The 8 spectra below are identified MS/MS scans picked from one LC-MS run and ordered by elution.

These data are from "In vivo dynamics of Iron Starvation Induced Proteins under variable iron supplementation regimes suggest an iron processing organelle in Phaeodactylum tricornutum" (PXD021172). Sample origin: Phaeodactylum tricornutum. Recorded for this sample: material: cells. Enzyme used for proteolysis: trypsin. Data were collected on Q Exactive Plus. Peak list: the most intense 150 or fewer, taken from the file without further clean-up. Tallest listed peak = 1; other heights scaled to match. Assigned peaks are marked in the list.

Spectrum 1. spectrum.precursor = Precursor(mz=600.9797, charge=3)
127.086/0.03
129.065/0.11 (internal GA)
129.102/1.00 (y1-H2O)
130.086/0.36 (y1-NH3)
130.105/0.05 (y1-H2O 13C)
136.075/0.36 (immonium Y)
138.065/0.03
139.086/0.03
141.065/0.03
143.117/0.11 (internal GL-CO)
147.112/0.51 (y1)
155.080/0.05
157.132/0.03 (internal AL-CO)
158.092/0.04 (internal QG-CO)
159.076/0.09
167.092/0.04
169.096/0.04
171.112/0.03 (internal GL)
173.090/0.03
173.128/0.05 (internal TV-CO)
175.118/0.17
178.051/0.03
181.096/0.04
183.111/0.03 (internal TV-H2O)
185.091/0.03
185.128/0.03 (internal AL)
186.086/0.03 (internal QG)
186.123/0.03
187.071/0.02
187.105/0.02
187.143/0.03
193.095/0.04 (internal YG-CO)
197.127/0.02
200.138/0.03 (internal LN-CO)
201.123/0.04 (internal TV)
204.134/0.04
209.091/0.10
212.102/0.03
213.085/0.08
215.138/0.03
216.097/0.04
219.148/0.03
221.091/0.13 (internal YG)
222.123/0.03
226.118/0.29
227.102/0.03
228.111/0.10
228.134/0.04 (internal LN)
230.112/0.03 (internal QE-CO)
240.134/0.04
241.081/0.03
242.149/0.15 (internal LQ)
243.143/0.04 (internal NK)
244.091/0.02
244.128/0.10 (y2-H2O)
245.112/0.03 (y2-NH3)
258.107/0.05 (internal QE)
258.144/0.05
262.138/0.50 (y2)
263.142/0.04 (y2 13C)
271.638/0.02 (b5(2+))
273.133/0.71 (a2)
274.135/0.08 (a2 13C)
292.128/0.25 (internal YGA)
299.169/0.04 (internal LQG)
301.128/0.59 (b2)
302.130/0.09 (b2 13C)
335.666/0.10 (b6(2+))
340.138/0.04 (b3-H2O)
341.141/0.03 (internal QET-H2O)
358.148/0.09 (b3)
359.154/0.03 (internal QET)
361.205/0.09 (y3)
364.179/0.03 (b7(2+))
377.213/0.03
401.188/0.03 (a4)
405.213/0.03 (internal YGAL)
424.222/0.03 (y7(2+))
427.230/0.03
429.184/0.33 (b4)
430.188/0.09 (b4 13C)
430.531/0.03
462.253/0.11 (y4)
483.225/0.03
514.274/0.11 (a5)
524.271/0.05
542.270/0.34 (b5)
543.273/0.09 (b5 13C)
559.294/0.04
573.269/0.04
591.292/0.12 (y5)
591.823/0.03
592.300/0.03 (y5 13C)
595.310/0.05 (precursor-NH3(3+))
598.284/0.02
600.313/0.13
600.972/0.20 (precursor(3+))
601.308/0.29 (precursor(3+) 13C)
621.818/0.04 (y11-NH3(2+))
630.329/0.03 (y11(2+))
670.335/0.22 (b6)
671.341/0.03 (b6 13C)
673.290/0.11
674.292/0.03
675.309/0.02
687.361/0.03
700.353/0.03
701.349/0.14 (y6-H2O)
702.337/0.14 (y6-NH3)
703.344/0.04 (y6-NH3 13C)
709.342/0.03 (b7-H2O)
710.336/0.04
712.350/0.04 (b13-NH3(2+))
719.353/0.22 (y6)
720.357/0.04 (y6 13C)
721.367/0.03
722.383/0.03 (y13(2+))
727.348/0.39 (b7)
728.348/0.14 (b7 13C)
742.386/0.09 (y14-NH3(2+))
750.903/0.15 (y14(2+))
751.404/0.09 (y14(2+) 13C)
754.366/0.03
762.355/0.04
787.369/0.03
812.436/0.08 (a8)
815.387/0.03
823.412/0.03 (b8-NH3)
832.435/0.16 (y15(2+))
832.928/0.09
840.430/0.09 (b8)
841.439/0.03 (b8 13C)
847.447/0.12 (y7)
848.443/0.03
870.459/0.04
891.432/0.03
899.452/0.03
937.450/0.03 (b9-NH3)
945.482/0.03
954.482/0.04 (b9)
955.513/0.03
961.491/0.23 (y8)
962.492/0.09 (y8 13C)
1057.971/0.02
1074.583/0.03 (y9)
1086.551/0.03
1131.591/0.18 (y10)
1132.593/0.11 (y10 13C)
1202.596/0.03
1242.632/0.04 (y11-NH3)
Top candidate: HYGALQGLNKQETVDK
Chance of being right: 99%
Lower-ranked matches: none found
Intensity explained: 79%
Species: Phaeodactylum tricornutum
Observed mass: 1799.917 Da

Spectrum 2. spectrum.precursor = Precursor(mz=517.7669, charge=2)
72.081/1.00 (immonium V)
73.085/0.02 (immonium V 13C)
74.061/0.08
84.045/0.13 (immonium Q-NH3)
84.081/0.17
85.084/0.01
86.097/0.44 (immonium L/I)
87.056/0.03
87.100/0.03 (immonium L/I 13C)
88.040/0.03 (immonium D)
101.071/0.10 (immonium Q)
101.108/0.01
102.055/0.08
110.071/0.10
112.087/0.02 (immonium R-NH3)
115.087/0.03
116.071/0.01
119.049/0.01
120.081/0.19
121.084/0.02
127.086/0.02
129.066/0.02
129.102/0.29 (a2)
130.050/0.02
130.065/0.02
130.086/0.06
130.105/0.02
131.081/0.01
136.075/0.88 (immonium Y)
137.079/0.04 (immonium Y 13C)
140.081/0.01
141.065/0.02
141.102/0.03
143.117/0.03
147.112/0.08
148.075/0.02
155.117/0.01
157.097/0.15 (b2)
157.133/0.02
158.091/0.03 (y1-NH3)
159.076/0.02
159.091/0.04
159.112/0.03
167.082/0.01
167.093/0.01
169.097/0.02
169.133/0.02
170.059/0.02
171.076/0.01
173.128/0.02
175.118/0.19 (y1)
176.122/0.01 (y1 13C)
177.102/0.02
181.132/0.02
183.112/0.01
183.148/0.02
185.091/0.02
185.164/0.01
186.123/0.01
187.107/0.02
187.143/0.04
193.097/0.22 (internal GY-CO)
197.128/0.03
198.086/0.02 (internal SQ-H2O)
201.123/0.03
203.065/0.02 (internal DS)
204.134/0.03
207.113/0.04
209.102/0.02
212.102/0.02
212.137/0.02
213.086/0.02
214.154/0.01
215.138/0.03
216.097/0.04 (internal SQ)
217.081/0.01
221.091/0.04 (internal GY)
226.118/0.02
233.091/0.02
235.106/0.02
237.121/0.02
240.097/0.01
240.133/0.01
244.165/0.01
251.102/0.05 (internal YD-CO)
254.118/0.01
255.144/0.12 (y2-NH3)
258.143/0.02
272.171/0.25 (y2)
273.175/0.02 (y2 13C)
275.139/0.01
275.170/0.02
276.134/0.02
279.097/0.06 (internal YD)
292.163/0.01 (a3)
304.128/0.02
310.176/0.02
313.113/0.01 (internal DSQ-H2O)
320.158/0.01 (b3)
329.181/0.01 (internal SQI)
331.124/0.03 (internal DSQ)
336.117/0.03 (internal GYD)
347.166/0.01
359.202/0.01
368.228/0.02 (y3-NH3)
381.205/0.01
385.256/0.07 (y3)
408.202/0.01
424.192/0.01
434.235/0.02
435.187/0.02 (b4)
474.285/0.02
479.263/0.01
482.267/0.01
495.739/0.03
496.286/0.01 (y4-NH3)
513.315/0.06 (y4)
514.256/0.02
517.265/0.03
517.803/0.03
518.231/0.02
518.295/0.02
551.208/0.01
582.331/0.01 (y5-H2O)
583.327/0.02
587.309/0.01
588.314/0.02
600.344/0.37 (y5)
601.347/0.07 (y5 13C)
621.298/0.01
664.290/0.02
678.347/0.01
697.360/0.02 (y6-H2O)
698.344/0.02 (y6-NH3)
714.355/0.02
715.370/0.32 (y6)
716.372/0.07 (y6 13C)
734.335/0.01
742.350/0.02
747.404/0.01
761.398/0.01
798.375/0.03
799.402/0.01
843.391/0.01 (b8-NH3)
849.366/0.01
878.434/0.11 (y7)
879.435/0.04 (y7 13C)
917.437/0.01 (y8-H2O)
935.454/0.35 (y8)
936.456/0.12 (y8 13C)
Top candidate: VGYDSQIPR
Chance of being right: 99%
Lower-ranked matches: none found
Intensity explained: 71%
Observed mass: 1033.519 Da

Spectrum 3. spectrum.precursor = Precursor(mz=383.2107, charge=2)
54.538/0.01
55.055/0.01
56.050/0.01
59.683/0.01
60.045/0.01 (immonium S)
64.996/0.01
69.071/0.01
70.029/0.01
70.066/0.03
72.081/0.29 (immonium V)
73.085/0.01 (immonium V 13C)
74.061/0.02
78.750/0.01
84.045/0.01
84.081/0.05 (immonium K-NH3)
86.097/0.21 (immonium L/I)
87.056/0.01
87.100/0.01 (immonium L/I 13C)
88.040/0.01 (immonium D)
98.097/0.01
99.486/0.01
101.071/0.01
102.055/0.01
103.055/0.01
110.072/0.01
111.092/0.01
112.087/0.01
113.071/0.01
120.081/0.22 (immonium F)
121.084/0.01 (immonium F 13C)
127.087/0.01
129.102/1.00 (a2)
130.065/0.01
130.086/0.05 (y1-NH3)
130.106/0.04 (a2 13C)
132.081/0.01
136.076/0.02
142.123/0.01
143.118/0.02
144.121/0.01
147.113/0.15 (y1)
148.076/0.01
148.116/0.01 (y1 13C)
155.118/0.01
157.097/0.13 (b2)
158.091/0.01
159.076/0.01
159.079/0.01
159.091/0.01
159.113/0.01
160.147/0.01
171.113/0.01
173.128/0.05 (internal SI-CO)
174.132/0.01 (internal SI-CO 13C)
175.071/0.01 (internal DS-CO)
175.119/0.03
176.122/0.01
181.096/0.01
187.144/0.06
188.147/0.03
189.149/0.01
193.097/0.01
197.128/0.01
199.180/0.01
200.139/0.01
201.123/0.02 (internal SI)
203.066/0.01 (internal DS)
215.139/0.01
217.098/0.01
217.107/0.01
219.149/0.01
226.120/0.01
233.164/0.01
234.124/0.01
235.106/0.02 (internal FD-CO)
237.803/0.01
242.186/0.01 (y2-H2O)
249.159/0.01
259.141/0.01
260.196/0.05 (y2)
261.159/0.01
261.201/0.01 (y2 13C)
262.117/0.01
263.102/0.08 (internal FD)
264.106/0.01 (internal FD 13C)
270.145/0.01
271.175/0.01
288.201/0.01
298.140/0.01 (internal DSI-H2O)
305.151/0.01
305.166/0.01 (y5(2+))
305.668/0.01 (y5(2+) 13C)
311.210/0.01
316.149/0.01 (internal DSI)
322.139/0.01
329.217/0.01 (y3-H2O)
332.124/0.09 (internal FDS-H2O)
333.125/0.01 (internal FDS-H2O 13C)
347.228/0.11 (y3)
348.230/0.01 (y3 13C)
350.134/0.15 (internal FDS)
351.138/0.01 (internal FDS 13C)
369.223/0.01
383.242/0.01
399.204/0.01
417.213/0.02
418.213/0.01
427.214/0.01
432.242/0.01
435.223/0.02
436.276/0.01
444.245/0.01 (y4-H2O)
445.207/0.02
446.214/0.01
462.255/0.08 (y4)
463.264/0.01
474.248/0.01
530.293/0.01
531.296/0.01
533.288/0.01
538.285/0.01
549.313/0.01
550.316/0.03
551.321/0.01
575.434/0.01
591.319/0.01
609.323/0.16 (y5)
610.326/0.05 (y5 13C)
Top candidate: GVFDSIK
Chance of being right: 99%
Lower-ranked matches: none found
Intensity explained: 85%
Species: Phaeodactylum tricornutum
Observed mass: 764.407 Da

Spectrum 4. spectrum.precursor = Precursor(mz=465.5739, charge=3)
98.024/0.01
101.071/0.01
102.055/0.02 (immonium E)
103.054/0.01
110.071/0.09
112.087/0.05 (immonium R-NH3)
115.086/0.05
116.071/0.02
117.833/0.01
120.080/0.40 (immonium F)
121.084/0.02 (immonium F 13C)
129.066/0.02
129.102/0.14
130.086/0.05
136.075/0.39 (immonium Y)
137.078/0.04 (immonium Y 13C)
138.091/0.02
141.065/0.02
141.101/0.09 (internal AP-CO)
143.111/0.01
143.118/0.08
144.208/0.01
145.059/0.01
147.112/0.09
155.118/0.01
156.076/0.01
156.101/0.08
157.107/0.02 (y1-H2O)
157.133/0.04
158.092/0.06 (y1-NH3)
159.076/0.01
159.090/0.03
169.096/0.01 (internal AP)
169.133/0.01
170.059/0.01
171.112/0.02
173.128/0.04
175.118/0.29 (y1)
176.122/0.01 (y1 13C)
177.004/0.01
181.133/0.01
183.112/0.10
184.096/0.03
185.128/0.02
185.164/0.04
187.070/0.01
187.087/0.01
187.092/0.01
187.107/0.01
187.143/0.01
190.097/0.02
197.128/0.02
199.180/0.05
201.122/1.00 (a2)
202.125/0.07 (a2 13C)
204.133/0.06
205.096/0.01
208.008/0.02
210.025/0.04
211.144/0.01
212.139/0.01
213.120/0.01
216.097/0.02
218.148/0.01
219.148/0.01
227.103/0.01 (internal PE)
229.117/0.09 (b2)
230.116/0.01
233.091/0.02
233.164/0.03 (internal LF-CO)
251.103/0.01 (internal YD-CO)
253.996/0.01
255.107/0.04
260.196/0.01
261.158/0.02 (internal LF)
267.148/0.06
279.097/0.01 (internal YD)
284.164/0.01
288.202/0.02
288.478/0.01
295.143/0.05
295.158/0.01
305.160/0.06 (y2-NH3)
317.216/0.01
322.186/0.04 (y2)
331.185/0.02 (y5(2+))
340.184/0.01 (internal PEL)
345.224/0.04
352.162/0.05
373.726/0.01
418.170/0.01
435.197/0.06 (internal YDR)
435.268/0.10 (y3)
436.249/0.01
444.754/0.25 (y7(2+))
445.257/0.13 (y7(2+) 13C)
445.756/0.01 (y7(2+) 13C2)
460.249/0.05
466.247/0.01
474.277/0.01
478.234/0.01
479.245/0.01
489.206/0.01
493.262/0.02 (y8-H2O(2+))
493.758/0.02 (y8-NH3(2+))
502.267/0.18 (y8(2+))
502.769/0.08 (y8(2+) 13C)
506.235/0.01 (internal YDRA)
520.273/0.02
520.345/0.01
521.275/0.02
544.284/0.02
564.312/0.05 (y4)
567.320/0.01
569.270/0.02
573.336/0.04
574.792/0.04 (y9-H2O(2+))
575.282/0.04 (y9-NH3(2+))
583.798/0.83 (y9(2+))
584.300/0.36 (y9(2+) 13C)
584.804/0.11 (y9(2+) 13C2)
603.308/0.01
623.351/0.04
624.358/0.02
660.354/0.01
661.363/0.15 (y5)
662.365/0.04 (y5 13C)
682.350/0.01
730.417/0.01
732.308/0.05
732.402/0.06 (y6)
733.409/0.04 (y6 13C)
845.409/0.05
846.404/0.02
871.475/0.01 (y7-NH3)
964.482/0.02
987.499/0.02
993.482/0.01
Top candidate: DLYDRAPELFR
Chance of being right: 99%
Lower-ranked matches: none found
Intensity explained: 69%
Species: Phaeodactylum tricornutum
Observed mass: 1393.700 Da

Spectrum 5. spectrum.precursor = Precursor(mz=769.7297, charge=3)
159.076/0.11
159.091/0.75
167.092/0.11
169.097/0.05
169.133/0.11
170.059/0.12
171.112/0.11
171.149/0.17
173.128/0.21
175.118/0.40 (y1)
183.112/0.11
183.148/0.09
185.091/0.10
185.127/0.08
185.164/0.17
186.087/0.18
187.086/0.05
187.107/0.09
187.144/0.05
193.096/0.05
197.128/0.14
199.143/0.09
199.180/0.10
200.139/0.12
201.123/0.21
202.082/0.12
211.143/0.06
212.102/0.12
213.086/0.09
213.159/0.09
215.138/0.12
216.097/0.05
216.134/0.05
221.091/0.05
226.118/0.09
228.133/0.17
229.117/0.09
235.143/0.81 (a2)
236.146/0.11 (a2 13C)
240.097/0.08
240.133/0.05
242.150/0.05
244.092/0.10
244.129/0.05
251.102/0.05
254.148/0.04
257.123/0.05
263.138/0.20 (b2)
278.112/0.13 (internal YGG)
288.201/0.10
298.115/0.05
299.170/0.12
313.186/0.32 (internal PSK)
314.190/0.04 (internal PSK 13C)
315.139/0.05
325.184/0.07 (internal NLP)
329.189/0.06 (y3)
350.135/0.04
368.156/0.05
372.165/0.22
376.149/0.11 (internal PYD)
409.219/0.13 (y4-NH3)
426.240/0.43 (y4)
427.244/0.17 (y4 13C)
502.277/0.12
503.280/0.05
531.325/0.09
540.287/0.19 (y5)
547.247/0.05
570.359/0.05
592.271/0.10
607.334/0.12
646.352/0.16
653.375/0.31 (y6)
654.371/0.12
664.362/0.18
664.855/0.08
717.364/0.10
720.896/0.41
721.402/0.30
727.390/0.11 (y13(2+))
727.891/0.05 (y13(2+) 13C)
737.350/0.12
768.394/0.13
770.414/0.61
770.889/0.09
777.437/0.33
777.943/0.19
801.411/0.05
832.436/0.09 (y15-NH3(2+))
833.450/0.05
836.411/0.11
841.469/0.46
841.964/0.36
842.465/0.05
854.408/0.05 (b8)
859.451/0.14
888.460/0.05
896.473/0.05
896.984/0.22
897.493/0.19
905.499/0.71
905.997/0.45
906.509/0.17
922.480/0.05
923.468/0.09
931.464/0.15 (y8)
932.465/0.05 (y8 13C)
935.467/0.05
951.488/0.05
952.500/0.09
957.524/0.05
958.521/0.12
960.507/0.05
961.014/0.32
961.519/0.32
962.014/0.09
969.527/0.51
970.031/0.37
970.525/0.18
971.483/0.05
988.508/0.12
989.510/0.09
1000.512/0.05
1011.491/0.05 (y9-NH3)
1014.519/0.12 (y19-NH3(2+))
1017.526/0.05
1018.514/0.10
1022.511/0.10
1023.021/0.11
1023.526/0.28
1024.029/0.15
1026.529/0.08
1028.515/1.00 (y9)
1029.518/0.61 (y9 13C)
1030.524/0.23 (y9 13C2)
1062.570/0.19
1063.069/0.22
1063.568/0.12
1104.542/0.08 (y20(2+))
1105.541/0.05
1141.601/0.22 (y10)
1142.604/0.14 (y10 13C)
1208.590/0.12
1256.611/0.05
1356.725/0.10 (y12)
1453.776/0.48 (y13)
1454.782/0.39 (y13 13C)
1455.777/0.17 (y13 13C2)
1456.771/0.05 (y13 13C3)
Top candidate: VYGGYSNLPSKLPYDLNPPGR
Chance of being right: 99%
Lower-ranked matches: none found
Intensity explained: 32%
Species: Phaeodactylum tricornutum
Observed mass: 2306.167 Da

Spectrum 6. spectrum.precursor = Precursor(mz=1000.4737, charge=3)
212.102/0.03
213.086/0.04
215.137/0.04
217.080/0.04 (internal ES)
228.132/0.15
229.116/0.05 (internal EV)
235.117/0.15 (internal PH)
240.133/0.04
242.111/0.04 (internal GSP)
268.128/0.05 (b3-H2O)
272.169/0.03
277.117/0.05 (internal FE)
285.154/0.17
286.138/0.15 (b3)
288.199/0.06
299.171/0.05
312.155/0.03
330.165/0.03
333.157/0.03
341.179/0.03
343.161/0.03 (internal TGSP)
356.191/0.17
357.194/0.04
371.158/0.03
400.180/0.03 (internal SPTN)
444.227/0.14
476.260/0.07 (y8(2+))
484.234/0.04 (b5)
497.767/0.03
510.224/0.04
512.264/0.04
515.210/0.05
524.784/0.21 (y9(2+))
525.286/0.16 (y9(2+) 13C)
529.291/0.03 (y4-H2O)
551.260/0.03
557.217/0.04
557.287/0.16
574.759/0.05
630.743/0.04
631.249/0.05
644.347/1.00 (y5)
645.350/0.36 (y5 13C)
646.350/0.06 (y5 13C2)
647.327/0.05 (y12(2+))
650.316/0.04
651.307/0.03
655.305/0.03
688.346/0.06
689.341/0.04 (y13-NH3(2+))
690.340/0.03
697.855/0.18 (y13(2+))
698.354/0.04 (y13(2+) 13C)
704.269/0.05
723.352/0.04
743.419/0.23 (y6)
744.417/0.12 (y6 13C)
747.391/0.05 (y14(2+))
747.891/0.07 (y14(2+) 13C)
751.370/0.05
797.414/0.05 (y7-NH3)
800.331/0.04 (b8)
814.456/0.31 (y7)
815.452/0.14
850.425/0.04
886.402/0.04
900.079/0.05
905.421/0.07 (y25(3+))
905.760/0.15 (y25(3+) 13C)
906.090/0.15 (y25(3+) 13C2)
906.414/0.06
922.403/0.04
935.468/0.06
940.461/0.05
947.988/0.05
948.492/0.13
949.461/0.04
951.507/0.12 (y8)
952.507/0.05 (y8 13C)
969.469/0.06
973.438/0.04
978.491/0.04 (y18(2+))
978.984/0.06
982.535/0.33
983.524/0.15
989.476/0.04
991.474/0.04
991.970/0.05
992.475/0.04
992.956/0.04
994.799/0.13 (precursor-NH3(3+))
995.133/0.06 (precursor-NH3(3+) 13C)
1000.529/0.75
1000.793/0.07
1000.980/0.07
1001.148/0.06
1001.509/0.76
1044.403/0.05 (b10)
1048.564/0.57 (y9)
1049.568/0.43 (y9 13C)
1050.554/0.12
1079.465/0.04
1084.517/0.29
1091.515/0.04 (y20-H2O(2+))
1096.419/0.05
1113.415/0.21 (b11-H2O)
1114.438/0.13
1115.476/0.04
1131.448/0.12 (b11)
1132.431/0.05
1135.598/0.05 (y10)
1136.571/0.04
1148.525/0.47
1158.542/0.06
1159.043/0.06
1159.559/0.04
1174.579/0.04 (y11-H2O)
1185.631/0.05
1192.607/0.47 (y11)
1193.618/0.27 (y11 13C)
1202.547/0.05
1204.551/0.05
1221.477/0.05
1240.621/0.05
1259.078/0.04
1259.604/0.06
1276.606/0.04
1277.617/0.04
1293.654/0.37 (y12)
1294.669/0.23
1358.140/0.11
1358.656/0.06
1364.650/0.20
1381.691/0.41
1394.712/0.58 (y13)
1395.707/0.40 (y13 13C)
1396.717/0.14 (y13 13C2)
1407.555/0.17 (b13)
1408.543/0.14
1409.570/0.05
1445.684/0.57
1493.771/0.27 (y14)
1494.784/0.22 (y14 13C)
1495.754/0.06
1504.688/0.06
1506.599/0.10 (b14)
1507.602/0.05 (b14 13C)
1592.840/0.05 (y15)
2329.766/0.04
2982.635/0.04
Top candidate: TPSPTNSDDESFEVVTTGSPHAVPSWVR
Chance of being right: 99%
Lower-ranked matches: none found
Intensity explained: 50%
Species: Phaeodactylum tricornutum
Observed mass: 2998.399 Da

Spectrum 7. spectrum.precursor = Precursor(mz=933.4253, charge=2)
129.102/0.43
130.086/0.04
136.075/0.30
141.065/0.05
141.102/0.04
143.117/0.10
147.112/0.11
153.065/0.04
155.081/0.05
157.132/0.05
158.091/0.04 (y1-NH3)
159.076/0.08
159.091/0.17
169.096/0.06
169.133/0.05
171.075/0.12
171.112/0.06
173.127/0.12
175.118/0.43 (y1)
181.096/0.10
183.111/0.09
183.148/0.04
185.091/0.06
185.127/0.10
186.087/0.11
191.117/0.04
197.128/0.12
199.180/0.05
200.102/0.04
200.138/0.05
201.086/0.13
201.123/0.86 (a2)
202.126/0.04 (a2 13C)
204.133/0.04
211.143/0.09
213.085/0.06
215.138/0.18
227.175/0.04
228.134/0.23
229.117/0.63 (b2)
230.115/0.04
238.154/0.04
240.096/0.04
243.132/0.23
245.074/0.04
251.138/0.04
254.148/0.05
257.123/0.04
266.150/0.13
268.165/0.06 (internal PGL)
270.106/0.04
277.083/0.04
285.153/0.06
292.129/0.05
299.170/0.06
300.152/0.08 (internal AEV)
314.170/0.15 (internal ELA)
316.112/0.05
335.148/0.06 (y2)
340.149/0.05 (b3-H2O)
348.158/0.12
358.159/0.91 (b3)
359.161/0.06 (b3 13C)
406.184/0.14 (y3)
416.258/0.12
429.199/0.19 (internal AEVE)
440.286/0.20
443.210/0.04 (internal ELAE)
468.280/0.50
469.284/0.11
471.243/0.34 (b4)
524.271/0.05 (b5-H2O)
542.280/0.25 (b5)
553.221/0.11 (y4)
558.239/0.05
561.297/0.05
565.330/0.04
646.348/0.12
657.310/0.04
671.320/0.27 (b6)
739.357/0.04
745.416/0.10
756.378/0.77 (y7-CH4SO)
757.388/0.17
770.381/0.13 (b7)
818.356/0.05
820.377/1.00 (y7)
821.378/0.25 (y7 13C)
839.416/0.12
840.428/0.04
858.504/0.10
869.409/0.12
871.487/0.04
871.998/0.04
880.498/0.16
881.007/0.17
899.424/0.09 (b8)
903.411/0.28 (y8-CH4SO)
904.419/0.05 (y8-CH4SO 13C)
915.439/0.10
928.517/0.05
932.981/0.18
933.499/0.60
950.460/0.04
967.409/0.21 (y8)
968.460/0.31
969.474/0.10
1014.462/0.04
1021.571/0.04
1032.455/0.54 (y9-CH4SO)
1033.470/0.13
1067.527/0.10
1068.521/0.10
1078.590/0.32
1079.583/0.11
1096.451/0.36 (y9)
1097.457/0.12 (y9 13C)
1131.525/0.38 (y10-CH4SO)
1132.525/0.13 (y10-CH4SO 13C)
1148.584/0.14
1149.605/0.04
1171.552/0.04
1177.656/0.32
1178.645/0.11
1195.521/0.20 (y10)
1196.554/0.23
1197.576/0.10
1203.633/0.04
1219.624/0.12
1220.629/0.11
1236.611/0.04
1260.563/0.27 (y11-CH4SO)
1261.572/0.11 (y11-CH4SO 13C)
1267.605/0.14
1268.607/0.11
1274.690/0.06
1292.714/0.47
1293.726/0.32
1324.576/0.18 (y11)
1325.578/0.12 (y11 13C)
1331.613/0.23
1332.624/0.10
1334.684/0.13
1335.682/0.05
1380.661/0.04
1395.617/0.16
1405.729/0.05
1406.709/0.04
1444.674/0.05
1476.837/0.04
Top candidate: DIELAEVEM(ox)PGLM(ox)AC(cam)R
Chance of being right: 99%
Lower-ranked matches: none found
Intensity explained: 45%
Species: Phaeodactylum tricornutum
Observed mass: 1864.836 Da

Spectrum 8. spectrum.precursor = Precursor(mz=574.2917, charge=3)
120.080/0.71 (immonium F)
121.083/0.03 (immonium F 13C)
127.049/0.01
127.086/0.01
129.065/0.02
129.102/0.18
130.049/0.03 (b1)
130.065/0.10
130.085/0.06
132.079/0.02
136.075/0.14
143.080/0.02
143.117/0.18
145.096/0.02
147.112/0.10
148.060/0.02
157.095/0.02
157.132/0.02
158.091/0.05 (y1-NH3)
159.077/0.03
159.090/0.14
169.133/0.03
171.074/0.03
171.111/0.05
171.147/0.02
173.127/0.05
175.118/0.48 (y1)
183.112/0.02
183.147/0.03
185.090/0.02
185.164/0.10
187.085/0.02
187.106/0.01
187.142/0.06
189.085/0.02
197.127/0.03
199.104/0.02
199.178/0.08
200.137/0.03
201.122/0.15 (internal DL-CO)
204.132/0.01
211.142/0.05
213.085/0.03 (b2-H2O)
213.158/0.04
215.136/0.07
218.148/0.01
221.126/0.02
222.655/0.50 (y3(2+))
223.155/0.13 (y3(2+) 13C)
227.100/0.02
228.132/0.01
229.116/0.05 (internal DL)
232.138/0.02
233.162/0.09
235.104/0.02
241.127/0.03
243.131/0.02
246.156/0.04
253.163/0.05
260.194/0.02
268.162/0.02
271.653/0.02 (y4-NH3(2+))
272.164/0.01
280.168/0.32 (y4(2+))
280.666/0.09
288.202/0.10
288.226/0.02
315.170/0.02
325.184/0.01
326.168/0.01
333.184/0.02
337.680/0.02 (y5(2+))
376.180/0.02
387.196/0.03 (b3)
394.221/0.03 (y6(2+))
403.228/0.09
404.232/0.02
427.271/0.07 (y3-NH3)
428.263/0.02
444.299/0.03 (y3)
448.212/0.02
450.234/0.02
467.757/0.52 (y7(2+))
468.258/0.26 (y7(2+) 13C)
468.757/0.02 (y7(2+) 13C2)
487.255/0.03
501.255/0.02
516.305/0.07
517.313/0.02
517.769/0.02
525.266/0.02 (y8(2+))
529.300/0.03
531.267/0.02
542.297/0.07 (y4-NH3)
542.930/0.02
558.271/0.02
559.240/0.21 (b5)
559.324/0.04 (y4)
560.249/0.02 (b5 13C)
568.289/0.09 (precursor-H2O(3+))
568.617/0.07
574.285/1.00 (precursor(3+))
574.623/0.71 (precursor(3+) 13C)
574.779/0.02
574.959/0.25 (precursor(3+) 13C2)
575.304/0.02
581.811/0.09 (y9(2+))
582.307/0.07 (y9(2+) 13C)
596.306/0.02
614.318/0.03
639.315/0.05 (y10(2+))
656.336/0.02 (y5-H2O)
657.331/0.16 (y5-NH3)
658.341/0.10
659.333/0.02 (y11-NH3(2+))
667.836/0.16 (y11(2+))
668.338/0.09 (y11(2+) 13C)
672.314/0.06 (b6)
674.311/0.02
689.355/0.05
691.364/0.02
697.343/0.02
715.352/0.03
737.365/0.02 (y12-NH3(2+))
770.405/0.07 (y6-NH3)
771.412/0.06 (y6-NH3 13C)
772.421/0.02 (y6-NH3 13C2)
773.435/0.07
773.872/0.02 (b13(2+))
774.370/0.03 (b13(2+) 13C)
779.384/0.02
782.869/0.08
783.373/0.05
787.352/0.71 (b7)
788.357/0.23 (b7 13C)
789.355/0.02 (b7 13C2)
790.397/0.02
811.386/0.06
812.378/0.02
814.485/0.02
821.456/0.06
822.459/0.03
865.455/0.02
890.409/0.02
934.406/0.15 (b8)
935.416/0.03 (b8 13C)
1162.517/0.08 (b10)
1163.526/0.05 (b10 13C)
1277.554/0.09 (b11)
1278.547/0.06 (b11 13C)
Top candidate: (ac)-STRGDLDFLDDLRR
Chance of being right: 99%
Lower-ranked matches: none found
Intensity explained: 68%
Species: Phaeodactylum tricornutum
Observed mass: 1719.853 Da